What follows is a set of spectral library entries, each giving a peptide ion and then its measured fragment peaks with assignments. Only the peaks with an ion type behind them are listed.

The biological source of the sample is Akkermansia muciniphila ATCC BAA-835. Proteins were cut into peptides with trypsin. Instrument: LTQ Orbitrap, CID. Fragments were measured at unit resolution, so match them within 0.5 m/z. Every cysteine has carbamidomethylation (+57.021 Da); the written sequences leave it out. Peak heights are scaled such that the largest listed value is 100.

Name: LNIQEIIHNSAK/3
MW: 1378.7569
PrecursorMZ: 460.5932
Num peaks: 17
211.10 3 b2-NH3
227.92 8 b2
335.41 3 y6++
341.09 4 b3
391.64 2 y7++
447.39 16 y8-H2O++
452.23 3 b4-NH3
511.58 9 y9-H2O++ or y9-NH3++
520.36 24 y9++
556.28 4 y5
577.00 100 y10++
625.56 16 y11-NH3++
633.73 27 y11++
669.31 3 y6
670.49 1 y6 isotope
911.37 3 y8
912.20 1 y8 isotope
How sure: 99%